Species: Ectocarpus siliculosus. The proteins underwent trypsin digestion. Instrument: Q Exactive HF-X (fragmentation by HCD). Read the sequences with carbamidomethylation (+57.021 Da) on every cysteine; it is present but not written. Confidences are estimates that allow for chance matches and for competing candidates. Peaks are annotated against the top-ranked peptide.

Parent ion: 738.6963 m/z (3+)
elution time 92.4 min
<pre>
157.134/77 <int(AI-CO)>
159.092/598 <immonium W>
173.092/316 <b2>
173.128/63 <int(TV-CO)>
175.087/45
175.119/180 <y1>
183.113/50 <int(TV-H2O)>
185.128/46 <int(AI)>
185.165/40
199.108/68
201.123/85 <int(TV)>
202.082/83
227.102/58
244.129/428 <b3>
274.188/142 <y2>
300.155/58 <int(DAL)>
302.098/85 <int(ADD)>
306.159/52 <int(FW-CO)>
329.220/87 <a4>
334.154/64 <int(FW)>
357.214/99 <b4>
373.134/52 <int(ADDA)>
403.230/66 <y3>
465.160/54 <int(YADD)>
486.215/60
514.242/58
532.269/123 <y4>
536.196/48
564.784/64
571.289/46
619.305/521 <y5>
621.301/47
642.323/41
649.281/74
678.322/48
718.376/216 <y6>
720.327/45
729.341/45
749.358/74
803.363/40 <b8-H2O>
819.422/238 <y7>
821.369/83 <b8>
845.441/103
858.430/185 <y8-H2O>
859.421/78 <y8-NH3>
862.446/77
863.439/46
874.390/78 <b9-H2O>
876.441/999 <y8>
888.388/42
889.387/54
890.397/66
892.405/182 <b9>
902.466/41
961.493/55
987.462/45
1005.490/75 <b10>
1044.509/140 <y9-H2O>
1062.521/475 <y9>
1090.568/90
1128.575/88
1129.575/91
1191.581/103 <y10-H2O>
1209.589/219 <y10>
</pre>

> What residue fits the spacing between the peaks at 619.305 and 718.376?
It works out to 99.071, which fits valine (V) (residue mass 99.068).

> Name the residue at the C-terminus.
Arginine, R.

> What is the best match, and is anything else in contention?
TAAIYADDALFWGTVSEEVR
Conf.: very strong, 99%

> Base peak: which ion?
Ion y8 is the peak at m/z 876.441: the last 8 residues (GTVSEEVR), charge 1+.

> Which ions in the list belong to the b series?
b2, b3, b4, b8, b9 and b10.